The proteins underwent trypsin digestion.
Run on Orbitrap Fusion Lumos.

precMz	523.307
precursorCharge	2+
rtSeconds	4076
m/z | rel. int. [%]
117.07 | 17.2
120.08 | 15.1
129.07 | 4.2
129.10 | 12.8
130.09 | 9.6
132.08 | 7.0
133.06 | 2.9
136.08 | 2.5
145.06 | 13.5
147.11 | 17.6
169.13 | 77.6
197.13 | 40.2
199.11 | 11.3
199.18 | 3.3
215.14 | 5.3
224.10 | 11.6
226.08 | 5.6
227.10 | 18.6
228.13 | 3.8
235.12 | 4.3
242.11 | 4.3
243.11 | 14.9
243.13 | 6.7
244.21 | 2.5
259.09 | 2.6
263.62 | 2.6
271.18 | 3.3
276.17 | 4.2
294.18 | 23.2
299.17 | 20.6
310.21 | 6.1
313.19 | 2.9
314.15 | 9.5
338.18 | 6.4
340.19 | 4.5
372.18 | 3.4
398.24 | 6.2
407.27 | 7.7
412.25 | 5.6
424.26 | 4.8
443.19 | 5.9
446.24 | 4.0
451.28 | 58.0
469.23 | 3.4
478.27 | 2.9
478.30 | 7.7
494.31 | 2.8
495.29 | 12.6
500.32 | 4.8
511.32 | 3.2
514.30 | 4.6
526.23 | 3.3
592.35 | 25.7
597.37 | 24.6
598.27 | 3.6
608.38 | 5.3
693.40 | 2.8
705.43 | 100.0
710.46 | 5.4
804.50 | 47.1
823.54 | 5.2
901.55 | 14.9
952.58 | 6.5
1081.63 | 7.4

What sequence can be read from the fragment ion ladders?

The precursor's neutral mass is 1044.599 Da, given m/z 523.307 and charge 2+.

y ladder from the C-terminus, baseline water + proton = 19.018:
y1 147.11: +128.09 = K
y2 294.18: +147.07 = F
y3 407.27: +113.09 = L/I
y4 478.30: +71.03 = A
y5 592.35: +114.05 = N
y6 705.43: +113.08 = L/I
y7 804.50: +99.07 = V
y8 901.55: +97.05 = P
End of the y ladder to MH+: 144.06 = a gap, perhaps G + S

b ions, from the N-terminus, starting at a proton (1.007):
b2 145.06: +144.05 = a gap, perhaps G + S
b3 242.11: +97.05 = P

Reading, N- to C-terminus: [144.05 Da]PVLNALFK (unresolved stretches are given as masses). Read L as L or I.

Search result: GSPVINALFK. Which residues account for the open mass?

144.05 = GS (calculated 144.053)
Total: 1044.597 Da calculated, 1044.599 Da from the precursor.

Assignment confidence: secure, 99%
Interpreted peaks: {"117.07": "a2", "120.08": "immonium F", "129.10": "y1-18", "130.09": "y1-17", "145.06": "b2", "147.11": "y1", "169.13": "PV-28 internal", "197.13": "PV internal", "224.10": "b3-18", "228.13": "IN internal", "242.11": "b3", "276.17": "y2-18", "294.18": "y2", "299.17": "INA internal", "310.21": "PVI internal", "398.24": "VINA internal", "407.27": "y3", "412.25": "INAL internal", "424.26": "PVIN internal", "446.24": "NALF internal", "451.28": "y8(2+)", "478.30": "y4", "495.29": "PVINA internal", "514.30": "parent-18(2+)", "592.35": "y5", "608.38": "PVINAL internal", "705.43": "y6", "804.50": "y7", "901.55": "y8"}